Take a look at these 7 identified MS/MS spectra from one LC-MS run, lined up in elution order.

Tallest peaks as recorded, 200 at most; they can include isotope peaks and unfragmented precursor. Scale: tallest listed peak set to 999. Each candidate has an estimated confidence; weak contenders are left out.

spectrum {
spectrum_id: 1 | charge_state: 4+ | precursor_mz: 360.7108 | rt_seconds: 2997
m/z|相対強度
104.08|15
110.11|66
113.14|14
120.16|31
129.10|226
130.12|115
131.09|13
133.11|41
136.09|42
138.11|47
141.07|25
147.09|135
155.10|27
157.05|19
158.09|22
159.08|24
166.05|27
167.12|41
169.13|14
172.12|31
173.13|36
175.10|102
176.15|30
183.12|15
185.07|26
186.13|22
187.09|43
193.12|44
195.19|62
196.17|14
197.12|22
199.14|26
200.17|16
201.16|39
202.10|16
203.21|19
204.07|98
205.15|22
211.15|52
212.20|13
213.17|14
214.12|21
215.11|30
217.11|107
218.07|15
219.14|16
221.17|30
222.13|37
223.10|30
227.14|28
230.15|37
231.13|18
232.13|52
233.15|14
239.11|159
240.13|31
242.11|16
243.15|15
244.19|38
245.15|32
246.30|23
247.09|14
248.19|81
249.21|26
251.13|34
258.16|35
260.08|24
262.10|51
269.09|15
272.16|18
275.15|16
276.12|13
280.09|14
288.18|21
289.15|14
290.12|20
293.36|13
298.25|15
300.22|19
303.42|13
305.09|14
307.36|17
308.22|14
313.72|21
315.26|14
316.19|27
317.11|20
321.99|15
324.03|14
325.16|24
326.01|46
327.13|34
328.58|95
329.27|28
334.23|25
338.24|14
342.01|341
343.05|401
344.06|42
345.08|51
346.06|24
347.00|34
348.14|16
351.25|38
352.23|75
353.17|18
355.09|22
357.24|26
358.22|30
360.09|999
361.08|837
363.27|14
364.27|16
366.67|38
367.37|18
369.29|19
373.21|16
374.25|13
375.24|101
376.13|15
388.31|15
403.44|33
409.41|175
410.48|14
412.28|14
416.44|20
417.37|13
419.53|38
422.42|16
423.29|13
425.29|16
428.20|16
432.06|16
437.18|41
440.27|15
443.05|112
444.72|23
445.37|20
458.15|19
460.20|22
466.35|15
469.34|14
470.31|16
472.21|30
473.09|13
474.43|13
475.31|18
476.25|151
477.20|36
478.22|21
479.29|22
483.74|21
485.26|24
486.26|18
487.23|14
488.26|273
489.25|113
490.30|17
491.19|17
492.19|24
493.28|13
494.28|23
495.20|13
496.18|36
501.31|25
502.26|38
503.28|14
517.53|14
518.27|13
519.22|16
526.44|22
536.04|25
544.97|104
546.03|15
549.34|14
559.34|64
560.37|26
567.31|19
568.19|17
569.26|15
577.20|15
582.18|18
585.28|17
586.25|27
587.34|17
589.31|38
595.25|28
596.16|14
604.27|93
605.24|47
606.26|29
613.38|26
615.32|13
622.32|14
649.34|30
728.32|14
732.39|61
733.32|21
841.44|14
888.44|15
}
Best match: ITHLSGVKDQLTK - 99%
PTMs: none; Monoisotopic mass: 1438.8144 Da; Backbone bonds with an ion: 9 of 12; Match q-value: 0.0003; From protein: Nucleoprotein TPR (Tpr, F6ZDS4); Species: Mus musculus; Observed mass: 1438.814 Da; Residues the ladder does not order: I1-T2, G6-V7, Q10-L11
Explained peaks: 110.11 = Imm-H, 129.10 = y1-H2O, 147.09 = y1, 187.09 = a2, 215.11 = b2, 230.15 = y2-H2O, 248.19 = y2, 352.23 = b3, 353.17 = b3 M+1, 366.67 = y6²⁺, 409.41 = y11³⁺, 476.25 = b9²⁺, 488.26 = y9²⁺, 489.25 = y4, 490.30 = y4 M+1, 544.97 = y10²⁺, 604.27 = y5, 605.24 = y5 M+1, 732.39 = y6, 733.32 = y6 M+1, 888.44 = y8

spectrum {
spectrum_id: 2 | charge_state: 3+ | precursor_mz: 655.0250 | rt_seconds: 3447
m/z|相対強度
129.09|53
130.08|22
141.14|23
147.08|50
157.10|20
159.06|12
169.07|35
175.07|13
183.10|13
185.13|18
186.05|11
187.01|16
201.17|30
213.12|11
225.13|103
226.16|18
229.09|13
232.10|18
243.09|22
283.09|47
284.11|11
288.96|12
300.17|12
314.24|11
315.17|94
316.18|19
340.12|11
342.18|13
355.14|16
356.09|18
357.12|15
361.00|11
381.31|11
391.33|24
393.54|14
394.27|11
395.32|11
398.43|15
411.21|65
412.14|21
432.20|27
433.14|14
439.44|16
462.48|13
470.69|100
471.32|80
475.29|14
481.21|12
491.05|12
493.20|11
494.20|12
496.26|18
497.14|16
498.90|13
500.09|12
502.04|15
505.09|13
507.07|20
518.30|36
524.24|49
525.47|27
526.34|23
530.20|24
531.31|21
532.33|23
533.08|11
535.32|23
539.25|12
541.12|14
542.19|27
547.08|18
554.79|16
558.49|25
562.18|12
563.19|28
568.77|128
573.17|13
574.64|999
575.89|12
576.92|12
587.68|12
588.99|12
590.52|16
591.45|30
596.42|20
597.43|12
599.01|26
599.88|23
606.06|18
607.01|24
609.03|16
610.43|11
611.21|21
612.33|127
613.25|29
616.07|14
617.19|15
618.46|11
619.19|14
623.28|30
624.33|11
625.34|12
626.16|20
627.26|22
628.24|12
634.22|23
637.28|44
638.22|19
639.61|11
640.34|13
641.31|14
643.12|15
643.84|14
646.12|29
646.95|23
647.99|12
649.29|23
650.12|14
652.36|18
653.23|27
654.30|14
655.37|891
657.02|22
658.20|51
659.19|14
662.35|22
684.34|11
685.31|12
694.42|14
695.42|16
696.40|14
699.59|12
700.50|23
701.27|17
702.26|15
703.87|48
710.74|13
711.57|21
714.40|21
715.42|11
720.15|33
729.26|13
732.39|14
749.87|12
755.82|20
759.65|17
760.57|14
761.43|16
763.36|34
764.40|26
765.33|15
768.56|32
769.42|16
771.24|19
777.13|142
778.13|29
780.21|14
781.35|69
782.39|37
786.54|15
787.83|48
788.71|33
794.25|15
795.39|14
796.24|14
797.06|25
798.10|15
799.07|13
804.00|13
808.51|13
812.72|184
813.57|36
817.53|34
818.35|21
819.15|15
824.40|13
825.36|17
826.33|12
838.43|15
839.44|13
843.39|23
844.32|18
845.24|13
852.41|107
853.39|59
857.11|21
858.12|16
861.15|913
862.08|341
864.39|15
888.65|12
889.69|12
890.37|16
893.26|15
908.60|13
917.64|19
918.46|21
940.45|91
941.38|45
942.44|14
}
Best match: [+42.0106]-SLPANQIKEPGKQSQPAK - 99%
PTMs: acetylation on the N-terminus; Monoisotopic mass: 1962.0534 Da; Backbone bonds with an ion: 9 of 17; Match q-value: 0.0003; From protein: Potassium channel tetramerisation domain containing 14 (Kctd14, A0A0U1RNG7); Species: Mus musculus; Observed mass: 1962.053 Da; Residues the ladder does not order: N5-E9, G11-Q13, S14-Q15, P16-A17
Explained peaks: 129.09 = y1-H2O, 147.08 = y1, 225.13 = b2-H2O, 243.09 = b2, 315.17 = y3, 411.21 = b4, 412.14 = b4 M+1, 470.69 = y9²⁺, 530.20 = y5, 574.64 = y16³⁺, 612.33 = y17³⁺, 777.13 = y14²⁺, 812.72 = y15²⁺, 843.39 = y8, 852.41 = y16-NH3²⁺ or y16-H2O²⁺, 861.15 = y16²⁺, 940.45 = y9, 941.38 = y9 M+1

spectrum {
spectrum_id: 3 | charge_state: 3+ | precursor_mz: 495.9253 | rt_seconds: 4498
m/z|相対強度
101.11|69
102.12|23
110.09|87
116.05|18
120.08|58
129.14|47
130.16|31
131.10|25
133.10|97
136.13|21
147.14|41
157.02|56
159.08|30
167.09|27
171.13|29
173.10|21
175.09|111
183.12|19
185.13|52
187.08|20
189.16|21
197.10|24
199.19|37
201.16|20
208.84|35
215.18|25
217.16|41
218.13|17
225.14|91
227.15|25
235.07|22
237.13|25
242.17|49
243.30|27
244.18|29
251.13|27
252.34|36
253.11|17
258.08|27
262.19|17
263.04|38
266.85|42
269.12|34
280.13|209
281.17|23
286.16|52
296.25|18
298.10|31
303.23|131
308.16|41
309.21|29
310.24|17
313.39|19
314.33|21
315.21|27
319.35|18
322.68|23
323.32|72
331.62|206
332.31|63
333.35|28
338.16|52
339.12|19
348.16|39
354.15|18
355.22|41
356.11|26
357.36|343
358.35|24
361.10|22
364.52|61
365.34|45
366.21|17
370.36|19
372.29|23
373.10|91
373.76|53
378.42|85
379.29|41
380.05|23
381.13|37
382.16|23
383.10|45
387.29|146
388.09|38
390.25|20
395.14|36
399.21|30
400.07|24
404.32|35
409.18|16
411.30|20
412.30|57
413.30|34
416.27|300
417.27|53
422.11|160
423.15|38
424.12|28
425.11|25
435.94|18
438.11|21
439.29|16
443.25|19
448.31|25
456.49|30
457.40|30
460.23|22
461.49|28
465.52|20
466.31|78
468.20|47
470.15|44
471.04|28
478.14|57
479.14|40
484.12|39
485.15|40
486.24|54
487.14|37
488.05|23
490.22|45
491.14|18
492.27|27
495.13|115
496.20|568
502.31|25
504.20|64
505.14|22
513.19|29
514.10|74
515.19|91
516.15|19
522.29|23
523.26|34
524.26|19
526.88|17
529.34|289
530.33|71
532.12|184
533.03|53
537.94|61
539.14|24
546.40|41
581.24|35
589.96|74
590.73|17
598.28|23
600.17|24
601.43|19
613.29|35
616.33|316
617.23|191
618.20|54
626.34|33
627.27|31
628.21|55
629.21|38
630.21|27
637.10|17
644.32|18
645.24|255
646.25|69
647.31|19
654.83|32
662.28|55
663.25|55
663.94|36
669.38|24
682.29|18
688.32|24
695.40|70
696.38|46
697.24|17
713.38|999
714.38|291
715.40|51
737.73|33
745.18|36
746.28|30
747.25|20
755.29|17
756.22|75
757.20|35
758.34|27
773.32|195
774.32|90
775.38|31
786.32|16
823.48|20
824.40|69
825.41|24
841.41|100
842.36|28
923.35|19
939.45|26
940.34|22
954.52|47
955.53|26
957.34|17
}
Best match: C[+57.0215]FSHLQPSLLQR - 99%
PTMs: carbamidomethylation on C1; Monoisotopic mass: 1484.7558 Da; Backbone bonds with an ion: 10 of 11; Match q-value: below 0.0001; From protein: PHD finger protein 13 (Phf13, Q8K2W6); Species: Mus musculus; Observed mass: 1484.754 Da; Residues the ladder does not order: C1-F2
Explained peaks: 110.09 = Imm-H, 120.08 = Imm-F, 133.10 = a1, 175.09 = y1, 280.13 = a2, 303.23 = y2, 308.16 = b2, 357.36 = y6²⁺, 378.42 = b6-H2O²⁺, 387.29 = b6²⁺, 395.14 = b3, 416.27 = y3, 417.27 = y3 M+1, 515.19 = b4-NH3, 516.15 = b4-NH3 M+1, 529.34 = y4, 530.33 = y4 M+1, 532.12 = b4, 533.03 = b4 M+1, 616.33 = y5, 645.24 = b5, 646.25 = b5 M+1, 713.38 = y6, 714.38 = y6 M+1, 773.32 = b6, 774.32 = b6 M+1, 841.41 = y7, 842.36 = y7 M+1, 954.52 = y8, 955.53 = y8 M+1

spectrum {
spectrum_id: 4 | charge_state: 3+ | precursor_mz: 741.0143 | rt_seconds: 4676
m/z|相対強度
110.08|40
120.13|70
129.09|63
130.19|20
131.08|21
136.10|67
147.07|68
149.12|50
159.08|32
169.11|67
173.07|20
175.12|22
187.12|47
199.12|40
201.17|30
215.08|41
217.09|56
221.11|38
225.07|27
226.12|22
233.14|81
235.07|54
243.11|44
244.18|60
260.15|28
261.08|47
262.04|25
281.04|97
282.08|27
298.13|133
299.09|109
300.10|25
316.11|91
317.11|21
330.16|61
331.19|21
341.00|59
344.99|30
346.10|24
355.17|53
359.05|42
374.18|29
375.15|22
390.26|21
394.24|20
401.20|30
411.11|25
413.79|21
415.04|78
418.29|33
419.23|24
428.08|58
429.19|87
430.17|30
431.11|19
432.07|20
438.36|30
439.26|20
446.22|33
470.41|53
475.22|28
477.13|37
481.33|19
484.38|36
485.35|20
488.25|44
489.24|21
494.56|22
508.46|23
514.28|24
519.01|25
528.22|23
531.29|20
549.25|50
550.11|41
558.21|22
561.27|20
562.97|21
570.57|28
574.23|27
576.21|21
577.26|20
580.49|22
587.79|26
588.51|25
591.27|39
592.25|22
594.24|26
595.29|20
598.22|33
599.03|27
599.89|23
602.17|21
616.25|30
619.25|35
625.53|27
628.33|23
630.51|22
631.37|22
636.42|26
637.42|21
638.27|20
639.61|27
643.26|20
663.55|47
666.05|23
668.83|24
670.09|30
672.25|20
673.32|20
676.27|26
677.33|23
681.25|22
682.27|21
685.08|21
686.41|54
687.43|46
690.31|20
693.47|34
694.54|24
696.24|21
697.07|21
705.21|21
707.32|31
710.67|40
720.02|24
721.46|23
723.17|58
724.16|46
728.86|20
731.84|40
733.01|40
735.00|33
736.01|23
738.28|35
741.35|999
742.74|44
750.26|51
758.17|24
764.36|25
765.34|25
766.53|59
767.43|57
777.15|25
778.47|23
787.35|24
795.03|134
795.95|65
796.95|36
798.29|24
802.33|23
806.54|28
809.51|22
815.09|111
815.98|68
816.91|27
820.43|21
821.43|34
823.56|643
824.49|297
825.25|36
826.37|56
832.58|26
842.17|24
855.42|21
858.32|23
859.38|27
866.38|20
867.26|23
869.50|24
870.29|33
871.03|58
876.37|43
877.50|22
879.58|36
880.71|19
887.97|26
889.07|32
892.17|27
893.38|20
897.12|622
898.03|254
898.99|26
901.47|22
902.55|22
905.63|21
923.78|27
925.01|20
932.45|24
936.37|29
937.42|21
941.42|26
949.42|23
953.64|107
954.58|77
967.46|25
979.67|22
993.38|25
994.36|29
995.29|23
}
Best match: VSELFGGC[+57.0215]C[+57.0215]RPGGGPAMGGNLK - 99%
PTMs: carbamidomethylation on C8 and carbamidomethylation on C9; Monoisotopic mass: 2220.0238 Da; Backbone bonds with an ion: 13 of 21; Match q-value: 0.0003; From protein: GTP-binding protein 2 (Gtpbp2, Q3UJK4); Species: Mus musculus; Observed mass: 2220.021 Da; Residues the ladder does not order: V1-S2, G7-C8, C9-G12, P15-A16
Explained peaks: 120.13 = Imm-F, 129.09 = y1-H2O, 147.07 = y1, 169.11 = b2-H2O, 187.12 = b2, 260.15 = y2, 298.13 = b3-H2O, 316.11 = b3, 374.18 = y3, 429.19 = b4, 430.17 = b4 M+1, 488.25 = y5, 619.25 = y6, 686.41 = y14²⁺, 787.35 = y8, 795.03 = y16²⁺, 823.56 = y17²⁺, 826.37 = y9-H2O, 897.12 = y18²⁺, 901.47 = y10, 953.64 = y19²⁺

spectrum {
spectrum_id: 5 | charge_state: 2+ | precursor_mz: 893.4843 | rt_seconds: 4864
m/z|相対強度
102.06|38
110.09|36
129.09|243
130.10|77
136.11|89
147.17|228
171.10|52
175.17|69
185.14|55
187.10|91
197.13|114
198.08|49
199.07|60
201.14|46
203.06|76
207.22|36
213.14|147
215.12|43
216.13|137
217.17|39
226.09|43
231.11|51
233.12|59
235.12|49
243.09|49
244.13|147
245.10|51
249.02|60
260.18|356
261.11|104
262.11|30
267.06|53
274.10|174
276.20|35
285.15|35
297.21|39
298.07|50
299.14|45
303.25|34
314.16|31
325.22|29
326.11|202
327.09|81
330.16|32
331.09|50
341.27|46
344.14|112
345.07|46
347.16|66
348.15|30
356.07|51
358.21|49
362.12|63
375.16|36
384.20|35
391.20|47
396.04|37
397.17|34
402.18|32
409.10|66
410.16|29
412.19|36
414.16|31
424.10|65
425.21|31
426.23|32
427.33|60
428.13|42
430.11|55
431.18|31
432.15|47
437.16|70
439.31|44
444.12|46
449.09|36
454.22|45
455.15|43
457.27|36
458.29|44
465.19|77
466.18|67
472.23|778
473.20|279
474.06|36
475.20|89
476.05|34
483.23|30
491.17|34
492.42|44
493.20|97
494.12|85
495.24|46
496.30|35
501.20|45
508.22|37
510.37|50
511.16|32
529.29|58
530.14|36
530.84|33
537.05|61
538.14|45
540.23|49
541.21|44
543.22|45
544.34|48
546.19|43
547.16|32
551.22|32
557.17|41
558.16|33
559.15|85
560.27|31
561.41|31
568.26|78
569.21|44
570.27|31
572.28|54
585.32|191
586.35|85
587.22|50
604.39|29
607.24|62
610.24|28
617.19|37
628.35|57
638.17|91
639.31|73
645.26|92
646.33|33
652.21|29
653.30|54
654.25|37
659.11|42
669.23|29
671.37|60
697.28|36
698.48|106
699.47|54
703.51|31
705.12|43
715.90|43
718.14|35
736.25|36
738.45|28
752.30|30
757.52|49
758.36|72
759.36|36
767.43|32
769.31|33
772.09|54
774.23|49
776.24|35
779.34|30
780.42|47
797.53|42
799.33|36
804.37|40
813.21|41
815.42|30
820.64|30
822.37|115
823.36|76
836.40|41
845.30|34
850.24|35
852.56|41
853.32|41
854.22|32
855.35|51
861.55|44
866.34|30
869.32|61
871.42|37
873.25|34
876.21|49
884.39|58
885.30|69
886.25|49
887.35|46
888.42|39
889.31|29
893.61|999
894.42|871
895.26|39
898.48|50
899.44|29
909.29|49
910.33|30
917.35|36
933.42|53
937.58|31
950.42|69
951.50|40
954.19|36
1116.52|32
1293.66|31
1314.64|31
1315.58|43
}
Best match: SKSENVENTVIIPDIK - 99%
PTMs: none; Monoisotopic mass: 1784.9520 Da; Backbone bonds with an ion: 11 of 15; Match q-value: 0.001; From protein: E3 ubiquitin-protein ligase MYCBP2 (Mycbp2, Q7TPH6); Species: Mus musculus; Observed mass: 1784.954 Da; Residues the ladder does not order: S1-K2, S3-E4, E7-T9
Explained peaks: 129.09 = y1-H2O, 147.17 = y1, 199.07 = b2-NH3, 216.13 = b2, 260.18 = y2, 285.15 = b3-H2O, 358.21 = y3-NH3, 375.16 = y3, 414.16 = b4-H2O, 432.15 = b4, 454.22 = y4-H2O, 472.23 = y4, 473.20 = y4 M+1, 529.29 = b5-NH3, 546.19 = b5, 568.26 = y5-NH3, 585.32 = y5, 586.35 = y5 M+1, 628.35 = b6-NH3, 645.26 = b6, 646.33 = b6 M+1, 698.48 = y6, 699.47 = y6 M+1, 797.53 = y7, 1314.64 = b12

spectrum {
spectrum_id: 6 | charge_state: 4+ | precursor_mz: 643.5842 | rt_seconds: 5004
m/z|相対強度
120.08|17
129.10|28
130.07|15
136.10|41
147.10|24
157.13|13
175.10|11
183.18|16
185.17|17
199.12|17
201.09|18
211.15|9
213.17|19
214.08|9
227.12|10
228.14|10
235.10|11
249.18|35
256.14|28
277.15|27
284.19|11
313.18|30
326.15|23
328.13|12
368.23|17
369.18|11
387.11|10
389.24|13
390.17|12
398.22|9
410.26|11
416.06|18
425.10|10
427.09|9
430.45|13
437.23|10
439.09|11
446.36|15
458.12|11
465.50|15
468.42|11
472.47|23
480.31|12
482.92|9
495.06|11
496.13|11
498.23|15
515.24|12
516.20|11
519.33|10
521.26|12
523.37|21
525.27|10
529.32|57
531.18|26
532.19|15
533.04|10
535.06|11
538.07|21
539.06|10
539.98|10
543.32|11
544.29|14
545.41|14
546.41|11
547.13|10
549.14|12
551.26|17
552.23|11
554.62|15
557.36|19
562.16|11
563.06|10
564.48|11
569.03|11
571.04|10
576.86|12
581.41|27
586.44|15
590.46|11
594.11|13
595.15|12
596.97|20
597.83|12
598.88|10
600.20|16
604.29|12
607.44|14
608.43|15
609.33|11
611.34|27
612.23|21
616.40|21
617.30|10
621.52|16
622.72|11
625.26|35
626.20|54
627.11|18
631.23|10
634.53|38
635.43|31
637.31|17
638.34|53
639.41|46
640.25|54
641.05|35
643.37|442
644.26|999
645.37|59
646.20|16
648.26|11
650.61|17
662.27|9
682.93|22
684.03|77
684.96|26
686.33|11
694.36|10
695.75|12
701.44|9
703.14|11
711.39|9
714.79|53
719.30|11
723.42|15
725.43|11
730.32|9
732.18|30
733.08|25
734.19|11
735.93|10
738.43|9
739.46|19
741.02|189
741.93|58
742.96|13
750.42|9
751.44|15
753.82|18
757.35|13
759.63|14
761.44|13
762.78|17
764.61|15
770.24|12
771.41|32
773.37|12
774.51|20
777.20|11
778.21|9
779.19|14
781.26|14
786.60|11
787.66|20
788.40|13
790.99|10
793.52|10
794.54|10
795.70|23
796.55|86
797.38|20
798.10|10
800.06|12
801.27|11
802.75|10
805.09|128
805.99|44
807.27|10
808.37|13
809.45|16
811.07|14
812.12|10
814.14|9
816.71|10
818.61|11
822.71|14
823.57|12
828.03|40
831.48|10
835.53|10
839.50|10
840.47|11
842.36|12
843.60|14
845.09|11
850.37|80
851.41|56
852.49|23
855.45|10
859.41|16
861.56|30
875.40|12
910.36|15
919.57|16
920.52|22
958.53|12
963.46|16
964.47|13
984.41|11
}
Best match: KALPIDPDIQNSSEENRLFTQR - 99%
PTMs: none; Monoisotopic mass: 2570.3089 Da; Backbone bonds with an ion: 11 of 21; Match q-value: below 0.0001; From protein: Spindle and centriole-associated protein 1 (Spice1, Q8C804); Species: Mus musculus; Observed mass: 2570.308 Da; Residues the ladder does not order: K1-L3, S12-L18, F19-Q21
Explained peaks: 120.08 = Imm-F, 175.10 = y1, 313.18 = b3, 368.23 = b7²⁺, 410.26 = b4, 523.37 = b5, 551.26 = y4, 638.34 = b6, 684.03 = y11²⁺, 741.02 = y12²⁺, 805.09 = y13²⁺, 850.37 = b8, 851.41 = b8 M+1, 861.56 = y14²⁺, 963.46 = b9

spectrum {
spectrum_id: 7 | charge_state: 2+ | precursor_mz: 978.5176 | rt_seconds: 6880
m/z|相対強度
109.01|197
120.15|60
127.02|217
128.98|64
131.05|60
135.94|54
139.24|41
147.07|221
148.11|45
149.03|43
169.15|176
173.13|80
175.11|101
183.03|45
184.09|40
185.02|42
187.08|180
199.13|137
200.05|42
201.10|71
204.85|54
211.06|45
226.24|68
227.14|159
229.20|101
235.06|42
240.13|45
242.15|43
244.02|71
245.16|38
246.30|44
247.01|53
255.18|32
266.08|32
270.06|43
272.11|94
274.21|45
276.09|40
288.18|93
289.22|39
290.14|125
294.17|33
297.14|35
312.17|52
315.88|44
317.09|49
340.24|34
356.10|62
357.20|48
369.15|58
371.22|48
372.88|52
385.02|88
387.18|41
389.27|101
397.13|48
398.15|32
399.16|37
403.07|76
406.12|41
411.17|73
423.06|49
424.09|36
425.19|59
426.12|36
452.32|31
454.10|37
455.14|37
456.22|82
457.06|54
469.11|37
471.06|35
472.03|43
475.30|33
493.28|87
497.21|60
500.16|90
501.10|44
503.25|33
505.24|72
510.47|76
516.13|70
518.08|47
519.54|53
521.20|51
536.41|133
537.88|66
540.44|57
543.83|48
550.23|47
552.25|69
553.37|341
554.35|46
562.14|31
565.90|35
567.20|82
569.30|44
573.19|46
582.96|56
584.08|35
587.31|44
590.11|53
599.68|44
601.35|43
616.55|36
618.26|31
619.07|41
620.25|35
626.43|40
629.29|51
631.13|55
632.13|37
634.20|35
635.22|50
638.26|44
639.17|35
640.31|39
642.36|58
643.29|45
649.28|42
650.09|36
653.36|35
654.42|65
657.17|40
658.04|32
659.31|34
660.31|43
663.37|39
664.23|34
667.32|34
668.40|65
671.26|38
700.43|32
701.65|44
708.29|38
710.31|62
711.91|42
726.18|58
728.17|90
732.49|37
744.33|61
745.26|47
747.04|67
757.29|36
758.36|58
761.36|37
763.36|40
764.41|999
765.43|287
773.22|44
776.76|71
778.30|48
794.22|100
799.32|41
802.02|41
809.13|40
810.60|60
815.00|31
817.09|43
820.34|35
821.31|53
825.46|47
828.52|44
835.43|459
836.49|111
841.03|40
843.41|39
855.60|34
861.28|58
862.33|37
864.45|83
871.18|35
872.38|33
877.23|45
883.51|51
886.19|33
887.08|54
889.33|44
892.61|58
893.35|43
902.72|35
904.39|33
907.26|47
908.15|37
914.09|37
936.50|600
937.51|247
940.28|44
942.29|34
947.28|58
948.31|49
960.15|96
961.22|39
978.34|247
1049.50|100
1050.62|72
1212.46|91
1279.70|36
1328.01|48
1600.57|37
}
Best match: LLEC[+57.0215]LDYLTAPNPPAIR - 99%
PTMs: carbamidomethylation on C4; Monoisotopic mass: 1955.0186 Da; Backbone bonds with an ion: 14 of 16; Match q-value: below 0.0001; From protein: E3 ubiquitin-protein ligase Midline-1 (Mid1, O70583); Species: Mus musculus; Observed mass: 1955.021 Da; Residues the ladder does not order: P14-A15
Explained peaks: 175.11 = y1, 199.13 = a2, 227.14 = b2, 288.18 = y2, 356.10 = b3, 456.22 = y4, 516.13 = b4, 553.37 = y5, 554.35 = y5 M+1, 601.35 = a5, 629.29 = b5, 667.32 = y6, 744.33 = b6, 764.41 = y7, 765.43 = y7 M+1, 835.43 = y8, 836.49 = y8 M+1, 936.50 = y9, 937.51 = y9 M+1, 1049.50 = y10, 1050.62 = y10 M+1

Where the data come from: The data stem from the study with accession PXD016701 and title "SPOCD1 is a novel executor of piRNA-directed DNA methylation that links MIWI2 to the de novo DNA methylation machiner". Organism(s): Mus musculus. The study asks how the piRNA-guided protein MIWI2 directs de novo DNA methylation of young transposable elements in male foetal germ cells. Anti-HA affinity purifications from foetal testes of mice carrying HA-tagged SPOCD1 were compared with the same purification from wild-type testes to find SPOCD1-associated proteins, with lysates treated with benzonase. Proteolysis: trypsin. These are HCD spectra acquired on Orbitrap Fusion Lumos. Low-resolution MS/MS; allow 0.5 m/z on fragment masses.